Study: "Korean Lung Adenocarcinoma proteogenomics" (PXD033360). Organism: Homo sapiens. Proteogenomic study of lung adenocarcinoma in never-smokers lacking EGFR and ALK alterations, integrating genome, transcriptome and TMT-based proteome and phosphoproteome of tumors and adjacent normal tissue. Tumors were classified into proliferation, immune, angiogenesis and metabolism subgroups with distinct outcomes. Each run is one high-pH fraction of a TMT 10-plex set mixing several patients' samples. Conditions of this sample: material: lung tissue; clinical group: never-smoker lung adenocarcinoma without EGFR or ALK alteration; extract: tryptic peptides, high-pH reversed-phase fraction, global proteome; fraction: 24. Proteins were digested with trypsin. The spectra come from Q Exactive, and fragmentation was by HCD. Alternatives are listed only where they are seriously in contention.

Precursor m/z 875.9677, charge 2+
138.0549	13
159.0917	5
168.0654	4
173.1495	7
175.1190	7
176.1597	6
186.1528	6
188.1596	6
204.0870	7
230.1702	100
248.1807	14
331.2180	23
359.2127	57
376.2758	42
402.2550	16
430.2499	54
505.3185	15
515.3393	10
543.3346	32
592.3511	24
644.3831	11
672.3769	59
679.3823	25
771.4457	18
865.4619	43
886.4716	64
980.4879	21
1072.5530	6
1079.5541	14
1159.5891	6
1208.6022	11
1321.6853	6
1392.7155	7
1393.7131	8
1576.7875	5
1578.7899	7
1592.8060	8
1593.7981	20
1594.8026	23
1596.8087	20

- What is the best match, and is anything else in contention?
  [TMT6plex]-EALEVDWSSEK[TMT6plex], almost certain

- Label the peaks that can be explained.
  230.17 tag ion; 886.47 b6; 672.38 b4; 359.21 b1; 430.25 b2; 865.46 y5; 376.28 y1; 543.33 b3; 679.38 y4; 592.35 y3; 331.22 a1; 980.49 y6; 771.45 b5; 402.26 a2; 505.32 y2; 1079.55 y7; 644.38 a4; 1208.60 y8; 515.34 a3; 1393.71 y10 M+1; 1392.72 y10; 1072.55 b7; 1321.69 y9; 1159.59 b8; 159.09 W immonium

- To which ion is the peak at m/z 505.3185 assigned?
  At m/z 505.3185 the ion is y2, which denotes the last 2 residues (EK), charge 1+.